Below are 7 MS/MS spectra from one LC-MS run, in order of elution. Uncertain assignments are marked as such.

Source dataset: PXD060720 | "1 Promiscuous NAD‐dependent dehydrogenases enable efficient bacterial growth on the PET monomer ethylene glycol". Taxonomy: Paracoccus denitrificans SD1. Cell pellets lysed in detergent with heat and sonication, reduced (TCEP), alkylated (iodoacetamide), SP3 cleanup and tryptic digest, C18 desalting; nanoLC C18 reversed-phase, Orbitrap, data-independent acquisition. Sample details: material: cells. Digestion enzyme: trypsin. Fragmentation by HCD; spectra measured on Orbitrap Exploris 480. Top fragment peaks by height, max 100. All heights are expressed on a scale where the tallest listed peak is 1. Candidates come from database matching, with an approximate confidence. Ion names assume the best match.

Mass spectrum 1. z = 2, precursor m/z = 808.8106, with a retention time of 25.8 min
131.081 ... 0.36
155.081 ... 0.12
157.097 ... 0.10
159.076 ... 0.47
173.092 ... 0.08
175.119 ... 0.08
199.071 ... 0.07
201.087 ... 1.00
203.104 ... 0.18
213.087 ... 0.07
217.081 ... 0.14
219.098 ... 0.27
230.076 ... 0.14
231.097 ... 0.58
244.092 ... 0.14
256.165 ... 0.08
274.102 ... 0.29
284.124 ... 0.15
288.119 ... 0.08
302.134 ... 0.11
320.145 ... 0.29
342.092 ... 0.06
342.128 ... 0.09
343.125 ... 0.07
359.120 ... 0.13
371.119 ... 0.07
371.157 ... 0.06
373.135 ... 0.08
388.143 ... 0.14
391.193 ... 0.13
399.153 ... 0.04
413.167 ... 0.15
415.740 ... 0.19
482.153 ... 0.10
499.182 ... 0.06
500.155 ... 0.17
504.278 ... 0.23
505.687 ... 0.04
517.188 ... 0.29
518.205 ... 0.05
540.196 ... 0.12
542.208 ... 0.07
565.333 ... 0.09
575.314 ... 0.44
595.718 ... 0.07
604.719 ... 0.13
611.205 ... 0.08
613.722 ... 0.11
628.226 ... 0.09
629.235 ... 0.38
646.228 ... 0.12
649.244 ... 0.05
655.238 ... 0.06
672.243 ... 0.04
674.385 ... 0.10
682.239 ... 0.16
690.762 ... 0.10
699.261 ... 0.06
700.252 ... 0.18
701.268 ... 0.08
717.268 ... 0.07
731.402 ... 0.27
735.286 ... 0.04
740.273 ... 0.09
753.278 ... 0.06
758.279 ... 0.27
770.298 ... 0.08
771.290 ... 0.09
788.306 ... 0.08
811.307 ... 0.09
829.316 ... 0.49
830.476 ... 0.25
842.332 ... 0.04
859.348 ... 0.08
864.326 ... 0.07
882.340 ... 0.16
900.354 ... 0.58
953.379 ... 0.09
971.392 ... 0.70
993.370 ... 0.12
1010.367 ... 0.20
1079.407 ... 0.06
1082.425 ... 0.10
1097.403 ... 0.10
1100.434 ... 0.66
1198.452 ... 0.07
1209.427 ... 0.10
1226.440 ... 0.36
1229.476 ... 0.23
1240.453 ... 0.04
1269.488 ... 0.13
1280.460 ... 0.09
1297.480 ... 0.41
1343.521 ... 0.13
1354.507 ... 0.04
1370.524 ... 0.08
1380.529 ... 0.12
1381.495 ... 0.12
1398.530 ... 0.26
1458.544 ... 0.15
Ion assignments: [(201.087, "y_2-18"), (971.392, "y_10"), (1100.434, "y_11"), (900.354, "y_9"), (231.097, "TE internal"), (829.316, "y_8"), (159.076, "b_2"), (1297.480, "b_13"), (629.235, "y_6"), (1226.440, "b_12"), (131.081, "a_2"), (274.102, "b_3"), (517.188, "b_5"), (320.145, "y_3"), (219.098, "y_2"), (758.279, "y_7"), (1398.530, "b_14"), (1229.476, "y_12"), (203.104, "TE-28 internal"), (882.340, "y_9-18"), (1458.544, "y_14"), (217.081, "ES internal"), (230.076, "DN internal"), (244.092, "NE internal"), (388.143, "b_4"), (359.120, "DNE internal"), (1269.488, "a_13"), (1343.521, "y_13"), (155.081, "AT-18 internal"), (646.228, "b_6"), (1381.495, "b_14-17"), (302.134, "y_3-18"), (1082.425, "y_11-18"), (628.226, "b_6-18"), (811.307, "y_8-18"), (953.379, "y_10-18"), (1280.460, "b_13-17"), (740.273, "y_7-18"), (288.119, "AES internal"), (859.348, "b_9"), (173.092, "AT internal"), (1370.524, "a_14"), (770.298, "b_8-18"), (373.135, "NEE internal"), (788.306, "b_8"), (717.268, "b_7"), (542.208, "y_5"), (371.119, "b_4-17"), (213.087, "TE-18 internal"), (199.071, "ES-18 internal"), (1198.452, "a_12"), (499.182, "b_5-18"), (699.261, "b_7-18")]
Peptide matches:
#1 SADNEEAAAESEATEA plus a sodium ion in place of a proton (+21.982 Da), site not determined [0.90]
Source protein: Large ribosomal subunit protein bL25 (rplY, A1B9E9)
Location: 193-208
Taxon: Paracoccus denitrificans
Neutral mass: 1615.607 Da

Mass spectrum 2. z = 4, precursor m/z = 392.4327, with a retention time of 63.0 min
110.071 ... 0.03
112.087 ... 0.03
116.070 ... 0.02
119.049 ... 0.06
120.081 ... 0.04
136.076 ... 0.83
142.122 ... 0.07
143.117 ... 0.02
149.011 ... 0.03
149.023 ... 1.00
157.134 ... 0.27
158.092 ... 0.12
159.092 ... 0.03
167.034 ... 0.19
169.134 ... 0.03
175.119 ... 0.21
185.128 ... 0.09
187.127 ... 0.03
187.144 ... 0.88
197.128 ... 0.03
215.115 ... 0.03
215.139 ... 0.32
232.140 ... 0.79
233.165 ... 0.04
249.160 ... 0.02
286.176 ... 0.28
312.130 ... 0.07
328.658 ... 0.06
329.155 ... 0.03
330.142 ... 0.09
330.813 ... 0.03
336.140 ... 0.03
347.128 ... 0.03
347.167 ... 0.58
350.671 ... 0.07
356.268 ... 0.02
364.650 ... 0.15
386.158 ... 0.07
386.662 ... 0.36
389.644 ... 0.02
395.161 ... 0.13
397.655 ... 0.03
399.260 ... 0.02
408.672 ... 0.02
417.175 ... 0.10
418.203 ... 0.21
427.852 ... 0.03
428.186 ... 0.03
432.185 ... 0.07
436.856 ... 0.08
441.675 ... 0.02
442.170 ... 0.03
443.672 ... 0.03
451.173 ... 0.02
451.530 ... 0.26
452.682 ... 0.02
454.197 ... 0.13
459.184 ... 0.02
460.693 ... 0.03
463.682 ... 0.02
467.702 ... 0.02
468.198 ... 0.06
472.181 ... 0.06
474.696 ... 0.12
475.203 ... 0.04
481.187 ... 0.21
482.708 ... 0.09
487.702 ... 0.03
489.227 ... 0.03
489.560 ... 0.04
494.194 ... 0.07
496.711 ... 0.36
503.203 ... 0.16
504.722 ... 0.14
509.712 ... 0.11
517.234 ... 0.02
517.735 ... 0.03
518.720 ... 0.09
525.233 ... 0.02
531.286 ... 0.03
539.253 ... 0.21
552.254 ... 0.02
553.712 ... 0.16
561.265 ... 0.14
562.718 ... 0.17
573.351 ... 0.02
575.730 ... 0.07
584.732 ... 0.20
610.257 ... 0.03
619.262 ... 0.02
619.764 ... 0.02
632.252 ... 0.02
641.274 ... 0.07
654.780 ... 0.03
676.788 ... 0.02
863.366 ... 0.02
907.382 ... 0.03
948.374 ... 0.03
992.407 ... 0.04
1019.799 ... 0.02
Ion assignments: [(187.144, "a_2"), (136.076, "Imm-Y"), (232.140, "y_2"), (347.167, "y_3"), (215.139, "b_2"), (286.176, "b_3"), (157.134, "IA-28 internal"), (418.203, "y_4"), (175.119, "y_1"), (584.732, "y_10(2+)"), (503.203, "y_9(2+)"), (158.092, "y_1-17"), (330.142, "y_3-17"), (185.128, "IA internal"), (575.730, "y_10-18(2+)"), (494.194, "y_9-18(2+)"), (641.274, "y_11(2+)"), (948.374, "y_8"), (112.087, "Imm-R-17"), (215.115, "y_2-17"), (531.286, "y_5"), (197.128, "b_2-18"), (329.155, "y_3-18"), (399.260, "b_4"), (676.788, "y_12(2+)")]
Peptide matches:
#1 TIALYGDYTLADGR with a calcium ion in place of two protons (+37.947 Da) (unlocalised) [0.90]
Source protein: Outer membrane porin (Pden_2763, A1B5Q3)
Location: 304-317
Taxon: Paracoccus denitrificans
Neutral mass: 1565.702 Da

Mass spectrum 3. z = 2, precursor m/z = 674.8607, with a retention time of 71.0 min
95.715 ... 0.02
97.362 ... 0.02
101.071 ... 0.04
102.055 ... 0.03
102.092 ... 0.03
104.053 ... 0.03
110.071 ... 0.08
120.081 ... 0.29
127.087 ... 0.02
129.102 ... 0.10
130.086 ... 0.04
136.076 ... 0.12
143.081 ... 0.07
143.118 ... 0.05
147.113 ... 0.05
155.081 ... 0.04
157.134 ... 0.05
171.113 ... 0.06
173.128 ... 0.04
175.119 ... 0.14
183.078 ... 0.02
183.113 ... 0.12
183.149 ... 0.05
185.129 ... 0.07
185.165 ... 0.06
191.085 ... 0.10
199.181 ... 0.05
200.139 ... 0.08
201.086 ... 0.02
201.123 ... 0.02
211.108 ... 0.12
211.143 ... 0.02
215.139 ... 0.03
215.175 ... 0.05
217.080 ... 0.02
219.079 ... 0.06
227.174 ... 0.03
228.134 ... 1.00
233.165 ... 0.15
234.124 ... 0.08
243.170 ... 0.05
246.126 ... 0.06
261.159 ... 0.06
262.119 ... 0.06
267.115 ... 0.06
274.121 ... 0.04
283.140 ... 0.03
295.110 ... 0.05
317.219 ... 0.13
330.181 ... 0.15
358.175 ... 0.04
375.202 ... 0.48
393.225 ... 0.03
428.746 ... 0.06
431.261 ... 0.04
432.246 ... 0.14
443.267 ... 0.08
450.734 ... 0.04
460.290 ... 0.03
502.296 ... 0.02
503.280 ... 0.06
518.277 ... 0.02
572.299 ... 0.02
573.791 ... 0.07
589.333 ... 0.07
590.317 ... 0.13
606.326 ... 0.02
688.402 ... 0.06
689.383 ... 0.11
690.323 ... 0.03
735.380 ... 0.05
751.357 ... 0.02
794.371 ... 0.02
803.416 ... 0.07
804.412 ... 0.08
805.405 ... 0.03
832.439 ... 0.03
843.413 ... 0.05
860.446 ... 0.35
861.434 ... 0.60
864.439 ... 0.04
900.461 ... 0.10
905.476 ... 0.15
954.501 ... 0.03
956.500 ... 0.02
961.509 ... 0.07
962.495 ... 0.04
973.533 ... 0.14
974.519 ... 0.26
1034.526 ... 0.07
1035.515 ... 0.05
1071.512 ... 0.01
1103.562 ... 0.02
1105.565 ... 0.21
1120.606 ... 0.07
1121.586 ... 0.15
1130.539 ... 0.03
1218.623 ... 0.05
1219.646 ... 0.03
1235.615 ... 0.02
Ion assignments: [(228.134, "b_2"), (861.434, "y_9"), (375.202, "b_3"), (120.081, "Imm-F"), (974.519, "y_10"), (233.165, "FL-28 internal"), (1121.586, "y_11"), (432.246, "y_4"), (317.219, "y_3"), (590.317, "y_6"), (211.108, "b_2-17"), (689.383, "y_7"), (129.102, "y_1-18"), (200.139, "a_2"), (804.412, "y_8"), (234.124, "NF-28 internal"), (262.119, "NF internal"), (261.159, "FL internal"), (171.113, "LG internal"), (503.280, "y_5"), (147.113, "y_1"), (843.413, "y_9-18"), (143.118, "LG-28 internal"), (243.170, "y_2-17"), (130.086, "y_1-17"), (358.175, "b_3-17"), (956.500, "y_10-18"), (572.299, "y_6-18"), (1071.512, "b_11-18")]
Peptide matches:
#1 LNFLGDVSAN(+0.98)GLK [0.98]
Explained intensity: 52%
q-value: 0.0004
Source protein: Malonyl-CoA decarboxylase (Pden_1720, A1B2S3)
Location: 400-412
Taxon: Paracoccus denitrificans
Neutral mass: 1347.707 Da
Residues whose order the peaks leave open: L1-N2, G11-L12

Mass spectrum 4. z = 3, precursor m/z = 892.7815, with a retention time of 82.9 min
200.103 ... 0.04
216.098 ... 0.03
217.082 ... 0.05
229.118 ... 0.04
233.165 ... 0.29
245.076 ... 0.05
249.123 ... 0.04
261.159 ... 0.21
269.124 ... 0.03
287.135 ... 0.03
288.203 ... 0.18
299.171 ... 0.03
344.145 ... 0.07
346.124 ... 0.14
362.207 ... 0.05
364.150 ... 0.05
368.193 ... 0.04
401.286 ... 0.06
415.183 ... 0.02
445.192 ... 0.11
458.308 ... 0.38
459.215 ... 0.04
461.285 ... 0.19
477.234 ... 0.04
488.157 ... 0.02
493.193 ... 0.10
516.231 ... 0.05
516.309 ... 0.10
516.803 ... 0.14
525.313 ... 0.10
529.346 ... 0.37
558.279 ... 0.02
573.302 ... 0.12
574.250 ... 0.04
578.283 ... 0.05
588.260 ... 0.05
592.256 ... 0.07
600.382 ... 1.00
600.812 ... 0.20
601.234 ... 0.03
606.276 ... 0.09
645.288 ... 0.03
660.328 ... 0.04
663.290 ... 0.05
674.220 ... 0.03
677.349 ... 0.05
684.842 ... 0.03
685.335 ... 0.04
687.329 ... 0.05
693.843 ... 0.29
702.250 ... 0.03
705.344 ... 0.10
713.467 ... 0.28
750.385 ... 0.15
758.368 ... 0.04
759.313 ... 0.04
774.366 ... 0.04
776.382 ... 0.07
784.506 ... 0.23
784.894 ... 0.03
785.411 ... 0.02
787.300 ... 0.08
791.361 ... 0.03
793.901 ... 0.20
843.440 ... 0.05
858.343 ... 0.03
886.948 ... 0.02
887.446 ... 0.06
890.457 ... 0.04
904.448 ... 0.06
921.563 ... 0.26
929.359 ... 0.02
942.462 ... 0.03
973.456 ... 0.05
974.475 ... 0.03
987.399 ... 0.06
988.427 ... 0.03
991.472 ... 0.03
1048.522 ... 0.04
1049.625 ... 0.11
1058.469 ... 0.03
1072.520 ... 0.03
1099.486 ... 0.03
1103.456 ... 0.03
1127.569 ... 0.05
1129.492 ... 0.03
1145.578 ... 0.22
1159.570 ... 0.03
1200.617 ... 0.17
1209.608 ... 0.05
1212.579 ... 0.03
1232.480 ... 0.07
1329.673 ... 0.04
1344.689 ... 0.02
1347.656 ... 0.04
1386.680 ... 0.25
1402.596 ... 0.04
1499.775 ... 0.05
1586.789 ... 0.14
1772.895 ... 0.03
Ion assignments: [(600.382, "y_6"), (458.308, "y_4"), (529.346, "y_5"), (693.843, "y_13(2+)"), (233.165, "a_2"), (713.467, "y_7"), (921.563, "y_9"), (1386.680, "y_13"), (784.506, "y_8"), (261.159, "b_2"), (600.812, "y_11(2+)"), (793.901, "y_15(2+)"), (461.285, "y_9(2+)"), (288.203, "y_2"), (1200.617, "y_11"), (750.385, "y_14(2+)"), (1586.789, "y_15"), (516.803, "y_10-17(2+)"), (346.124, "TDE internal"), (1049.625, "y_10"), (445.192, "TDEV internal"), (493.193, "FTDE internal"), (525.313, "y_10(2+)"), (705.344, "b_6"), (606.276, "b_5"), (344.145, "DEV internal"), (776.382, "b_7"), (401.286, "y_3"), (904.448, "b_8"), (687.329, "b_6-18"), (677.349, "a_6"), (245.076, "DE internal"), (362.207, "b_3"), (588.260, "b_5-18"), (1499.775, "y_14"), (843.440, "y_16(2+)"), (578.283, "a_5"), (217.082, "TD internal"), (973.456, "b_9-18"), (364.150, "FTD internal"), (200.103, "AQ internal"), (477.234, "b_4"), (758.368, "b_7-18"), (249.123, "FT internal"), (685.335, "y_13-17(2+)"), (229.118, "EV internal"), (991.472, "b_9"), (299.171, "VAQ internal"), (216.098, "QS internal"), (1772.895, "y_17"), (269.124, "AQS-18 internal"), (942.462, "y_18-17(2+)"), (684.842, "y_13-18(2+)"), (784.894, "y_15-18(2+)"), (1159.570, "b_11-18"), (287.135, "AQS internal"), (886.948, "y_17(2+)"), (488.157, "C[+47.9847]QHA internal"), (415.183, "DEVA internal")]
Peptide matches:
#1 IFTDEVAQSVSIGEC[+47.9847]QHAIAAGLIR [0.40]
Neutral mass: 2675.323 Da

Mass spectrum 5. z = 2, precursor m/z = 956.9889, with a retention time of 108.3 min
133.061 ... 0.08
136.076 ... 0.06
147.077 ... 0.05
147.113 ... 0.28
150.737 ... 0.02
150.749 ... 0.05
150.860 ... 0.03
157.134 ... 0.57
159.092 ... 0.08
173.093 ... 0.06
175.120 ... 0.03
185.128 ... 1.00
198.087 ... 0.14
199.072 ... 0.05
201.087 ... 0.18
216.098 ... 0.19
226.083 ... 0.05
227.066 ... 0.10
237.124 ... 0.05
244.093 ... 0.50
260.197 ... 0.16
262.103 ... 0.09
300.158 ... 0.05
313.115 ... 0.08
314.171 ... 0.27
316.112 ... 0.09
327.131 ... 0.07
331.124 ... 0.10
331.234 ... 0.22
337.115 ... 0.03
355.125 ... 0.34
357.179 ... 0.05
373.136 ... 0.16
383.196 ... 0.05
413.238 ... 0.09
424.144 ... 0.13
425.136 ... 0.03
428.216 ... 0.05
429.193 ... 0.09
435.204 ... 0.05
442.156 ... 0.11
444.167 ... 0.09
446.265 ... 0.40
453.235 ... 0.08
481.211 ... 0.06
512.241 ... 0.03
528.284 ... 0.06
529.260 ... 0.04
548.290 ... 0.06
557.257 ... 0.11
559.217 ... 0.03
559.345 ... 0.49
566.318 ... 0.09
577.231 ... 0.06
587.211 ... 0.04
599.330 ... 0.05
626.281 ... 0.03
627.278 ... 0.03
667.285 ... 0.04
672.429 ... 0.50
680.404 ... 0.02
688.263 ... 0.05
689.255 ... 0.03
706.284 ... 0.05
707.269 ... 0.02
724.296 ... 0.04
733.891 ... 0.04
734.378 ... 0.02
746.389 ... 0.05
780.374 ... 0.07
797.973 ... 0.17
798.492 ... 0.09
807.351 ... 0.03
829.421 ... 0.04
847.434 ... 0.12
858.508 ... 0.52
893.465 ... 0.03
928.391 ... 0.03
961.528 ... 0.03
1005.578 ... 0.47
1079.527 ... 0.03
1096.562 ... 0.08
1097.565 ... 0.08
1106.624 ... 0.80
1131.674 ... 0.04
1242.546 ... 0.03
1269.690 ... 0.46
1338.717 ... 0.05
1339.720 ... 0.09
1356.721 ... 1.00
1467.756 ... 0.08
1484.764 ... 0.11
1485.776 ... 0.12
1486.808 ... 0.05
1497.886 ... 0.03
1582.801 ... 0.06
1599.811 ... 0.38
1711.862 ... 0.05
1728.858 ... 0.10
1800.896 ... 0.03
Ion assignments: [(185.128, "b_2"), (1356.721, "y_11"), (1106.624, "y_9"), (157.134, "a_2"), (858.508, "y_7"), (244.093, "N(+0.98)Q internal"), (672.429, "y_6"), (559.345, "y_5"), (1005.578, "y_8"), (1269.690, "y_10"), (446.265, "y_4"), (1599.811, "y_13"), (355.125, "EN(+0.98)Q-18 internal"), (147.113, "y_1"), (314.171, "b_3"), (331.234, "y_3"), (216.098, "QS internal"), (201.087, "AE internal"), (260.197, "y_2"), (373.136, "EN(+0.98)Q internal"), (198.087, "QS-18 internal"), (557.257, "b_5"), (1728.858, "y_14"), (331.124, "N(+0.98)QS internal"), (413.238, "LLDA internal"), (316.112, "AEN(+0.98) internal"), (1467.756, "y_12-17"), (159.092, "Imm-W"), (313.115, "N(+0.98)QS-18 internal"), (136.076, "Imm-Y"), (528.284, "WLLD internal"), (548.290, "TFWL internal"), (173.093, "AE-28 internal"), (435.204, "TFW internal"), (300.158, "LDA internal"), (1338.717, "y_11-18"), (529.260, "a_5"), (733.891, "y_12-18(2+)"), (626.281, "b_6-18"), (807.351, "b_7"), (734.378, "y_12-17(2+)")]
Peptide matches:
#1 LAEN(+0.98)QSYTFWLLDAIK [0.90]
#2 LAENQ(+0.98)SYTFWLLDAIK [0.05]
Positional isomers that this scan does not fully resolve.
Explained intensity: 75%
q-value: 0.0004
Neutral mass: 1911.963 Da
Residues whose order the peaks leave open: L1-A2, N4-Q5

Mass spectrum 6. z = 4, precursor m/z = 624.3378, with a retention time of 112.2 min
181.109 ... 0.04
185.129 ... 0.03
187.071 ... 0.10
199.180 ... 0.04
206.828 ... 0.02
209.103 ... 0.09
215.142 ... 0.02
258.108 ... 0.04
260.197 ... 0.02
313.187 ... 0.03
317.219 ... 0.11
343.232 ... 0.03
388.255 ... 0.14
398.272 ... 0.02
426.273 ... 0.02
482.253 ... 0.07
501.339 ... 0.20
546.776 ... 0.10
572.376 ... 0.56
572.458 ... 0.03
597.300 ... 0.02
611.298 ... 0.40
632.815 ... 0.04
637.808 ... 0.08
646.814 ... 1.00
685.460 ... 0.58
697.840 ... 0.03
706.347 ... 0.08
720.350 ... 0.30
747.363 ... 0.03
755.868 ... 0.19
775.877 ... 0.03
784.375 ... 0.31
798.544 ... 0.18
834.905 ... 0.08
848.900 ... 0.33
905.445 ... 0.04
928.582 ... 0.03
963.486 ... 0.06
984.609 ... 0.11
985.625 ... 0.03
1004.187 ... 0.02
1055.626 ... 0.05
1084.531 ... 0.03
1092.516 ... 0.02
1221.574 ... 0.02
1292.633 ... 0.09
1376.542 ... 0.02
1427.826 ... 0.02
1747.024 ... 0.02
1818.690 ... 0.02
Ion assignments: [(646.814, "b_11(2+)"), (685.460, "y_7"), (572.376, "y_6"), (611.298, "b_10(2+)"), (848.900, "b_15(2+)"), (784.375, "b_14(2+)"), (720.350, "b_12(2+)"), (501.339, "y_5"), (755.868, "b_13(2+)"), (798.544, "y_8"), (388.255, "y_4"), (984.609, "y_10"), (317.219, "y_3"), (187.071, "GE internal"), (546.776, "b_9(2+)"), (1292.633, "b_11"), (209.103, "b_2"), (637.808, "b_11-18(2+)"), (482.253, "b_8(2+)"), (905.445, "b_16(2+)"), (258.108, "AGE internal"), (181.109, "a_2"), (747.363, "b_13-17(2+)"), (313.187, "ALAG internal"), (343.232, "y_7(2+)"), (185.129, "AI internal"), (1221.574, "b_10"), (260.197, "y_2")]
Peptide matches:
#1 HAINREEIEEAFAGEIIALAGLK [0.99]
Explained intensity: 87%
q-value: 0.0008
Source protein: Elongation factor G (fusA, A1B023)
Location: 375-397
Taxon: Paracoccus denitrificans
Neutral mass: 2493.322 Da
Specificity: one end was not made by the enzyme
Residues whose order the peaks leave open: H1-A2, I3-I8, L22-K23

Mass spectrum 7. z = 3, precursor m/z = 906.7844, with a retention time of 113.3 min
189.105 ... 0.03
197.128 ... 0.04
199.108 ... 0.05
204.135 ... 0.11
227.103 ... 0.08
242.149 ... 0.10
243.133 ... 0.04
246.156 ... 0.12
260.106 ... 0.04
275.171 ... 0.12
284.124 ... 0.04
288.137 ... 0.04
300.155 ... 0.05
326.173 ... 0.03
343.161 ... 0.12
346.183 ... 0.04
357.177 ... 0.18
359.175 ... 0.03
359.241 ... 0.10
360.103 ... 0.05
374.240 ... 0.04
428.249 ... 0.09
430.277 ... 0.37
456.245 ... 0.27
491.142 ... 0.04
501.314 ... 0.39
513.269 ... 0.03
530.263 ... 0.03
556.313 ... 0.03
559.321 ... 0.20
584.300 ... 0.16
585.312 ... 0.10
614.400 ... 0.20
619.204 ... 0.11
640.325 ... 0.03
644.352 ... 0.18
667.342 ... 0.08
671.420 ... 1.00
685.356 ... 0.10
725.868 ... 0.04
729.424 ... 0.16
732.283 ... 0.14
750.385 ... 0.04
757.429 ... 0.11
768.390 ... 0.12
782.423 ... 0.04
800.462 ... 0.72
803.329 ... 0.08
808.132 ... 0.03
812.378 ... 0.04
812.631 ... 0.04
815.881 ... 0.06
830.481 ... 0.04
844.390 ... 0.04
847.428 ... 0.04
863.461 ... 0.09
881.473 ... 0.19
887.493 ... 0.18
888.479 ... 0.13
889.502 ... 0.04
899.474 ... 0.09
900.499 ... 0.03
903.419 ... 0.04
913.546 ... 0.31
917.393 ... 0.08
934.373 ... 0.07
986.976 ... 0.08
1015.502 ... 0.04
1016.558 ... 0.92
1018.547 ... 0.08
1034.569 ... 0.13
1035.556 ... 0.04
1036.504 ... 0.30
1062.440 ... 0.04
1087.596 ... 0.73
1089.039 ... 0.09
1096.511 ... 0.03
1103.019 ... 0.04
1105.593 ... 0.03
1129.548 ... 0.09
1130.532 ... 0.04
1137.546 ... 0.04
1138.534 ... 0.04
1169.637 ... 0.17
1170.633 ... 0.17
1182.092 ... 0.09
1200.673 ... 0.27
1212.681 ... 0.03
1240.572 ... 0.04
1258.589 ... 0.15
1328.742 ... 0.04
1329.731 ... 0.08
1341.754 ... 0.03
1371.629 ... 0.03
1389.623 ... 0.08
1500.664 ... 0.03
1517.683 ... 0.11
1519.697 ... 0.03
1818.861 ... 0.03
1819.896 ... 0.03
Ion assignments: [(671.420, "y_7"), (1016.558, "y_10"), (1087.596, "y_11"), (800.462, "y_8"), (501.314, "y_5"), (430.277, "y_4"), (913.546, "y_9"), (456.245, "b_5"), (1200.673, "y_12"), (614.400, "y_6"), (881.473, "b_10-18"), (357.177, "b_4"), (584.300, "b_7"), (1258.589, "b_13"), (343.161, "DVGA internal"), (246.156, "y_2"), (768.390, "b_9-18"), (1517.683, "b_15"), (242.149, "b_3"), (685.356, "b_8"), (359.241, "y_3"), (899.474, "b_10"), (428.249, "a_5"), (1129.548, "b_12"), (1389.623, "b_14"), (667.342, "b_8-18"), (360.103, "N[+0.9840]DE internal"), (300.155, "ALD internal"), (260.106, "MQ internal"), (288.137, "LAC internal"), (243.133, "IE internal"), (1240.572, "b_13-18"), (1328.742, "y_13"), (491.142, "N[+0.9840]DEM internal"), (1371.629, "b_14-18"), (556.313, "a_7"), (1500.664, "b_15-17"), (1818.861, "y_17"), (513.269, "b_6")]
Peptide matches:
#1 GALDVGATTIN[+0.9840]DEMQLACIEGIAALAR picked at isotope +1 [0.90]
Source protein: Malate dehydrogenase (Oxaloacetate-decarboxylating) (NADP(+))., Phosphate acetyltransferase (Pden_2224, A1B472)
Location: 333-359
Taxon: Paracoccus denitrificans
Neutral mass: 2717.331 Da (M+1 peak)